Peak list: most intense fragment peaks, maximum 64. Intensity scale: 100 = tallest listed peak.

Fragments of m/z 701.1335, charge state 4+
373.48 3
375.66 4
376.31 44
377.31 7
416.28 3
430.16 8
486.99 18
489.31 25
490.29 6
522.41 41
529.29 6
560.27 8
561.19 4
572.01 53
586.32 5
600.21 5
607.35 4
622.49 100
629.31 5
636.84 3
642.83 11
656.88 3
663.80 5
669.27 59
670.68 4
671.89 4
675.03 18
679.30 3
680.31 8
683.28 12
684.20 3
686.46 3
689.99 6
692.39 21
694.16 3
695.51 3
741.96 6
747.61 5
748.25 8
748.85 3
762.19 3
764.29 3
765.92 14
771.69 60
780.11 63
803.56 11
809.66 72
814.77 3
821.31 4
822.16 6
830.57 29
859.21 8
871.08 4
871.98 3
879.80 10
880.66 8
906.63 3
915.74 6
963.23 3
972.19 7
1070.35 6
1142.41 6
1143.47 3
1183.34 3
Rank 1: [TMT6plex]-ENC[Carbamidomethyl]LILAVTPANTDLANSDALK[TMT6plex] (almost certain)
Monoisotopic mass: 2800.5046 Da
Mass error: +0.1 ppm
Matched intensity: 49%
Protein match: Dynamin-3 (Dnm3, Q8BZ98)
Neutral mass: 2800.505 Da
Fragment matches: 376.31 y1; 489.31 y2; 560.27 y3; 675.03 y4; 780.11 y13(2+); 830.57 y14(2+); 879.80 y15(2+); 486.99 b6(2+); 522.41 b7(2+); 1142.41 b8; 572.01 b8(2+); 622.49 b9(2+); 377.31 y1 13C; 490.29 y2 13C; 561.19 y3 13C; 1143.47 b8 13C

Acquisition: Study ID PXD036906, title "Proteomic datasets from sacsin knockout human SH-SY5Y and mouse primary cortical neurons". The biological source of the sample is Mus musculus. Proteins were digested with trypsin. Precursor fragmentation: CID. Fragment m/z values are accurate only to about 0.5.